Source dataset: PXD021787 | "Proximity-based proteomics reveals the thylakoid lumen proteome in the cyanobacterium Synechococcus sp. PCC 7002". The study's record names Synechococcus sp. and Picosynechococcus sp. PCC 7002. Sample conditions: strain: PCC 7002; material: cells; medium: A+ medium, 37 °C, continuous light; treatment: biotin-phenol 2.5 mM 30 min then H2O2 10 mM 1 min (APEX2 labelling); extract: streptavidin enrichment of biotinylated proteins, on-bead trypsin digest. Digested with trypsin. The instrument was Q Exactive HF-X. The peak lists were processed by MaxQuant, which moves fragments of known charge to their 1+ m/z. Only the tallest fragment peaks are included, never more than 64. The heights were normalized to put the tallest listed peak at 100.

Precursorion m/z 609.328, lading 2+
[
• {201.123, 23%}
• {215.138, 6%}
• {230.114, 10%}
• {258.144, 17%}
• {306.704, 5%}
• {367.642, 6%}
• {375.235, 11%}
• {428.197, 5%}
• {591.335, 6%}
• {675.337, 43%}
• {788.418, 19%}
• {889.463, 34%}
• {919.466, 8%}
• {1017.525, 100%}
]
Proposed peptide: TVGATLGQDSIR
Posterior probability: 99%
Modifications: none | Formula: C50H88N16O19 | Share of listed intensity explained: 90% | Backbone bonds with an ion: 6 of 11 | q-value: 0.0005
Ion assignments: 375.235 is y3, 675.337 is y6, 788.418 is y7, 889.463 is y8, 1017.525 is y10, 201.123 is b2, 258.144 is b3, 215.138 is internal TL, 230.114 is internal GAT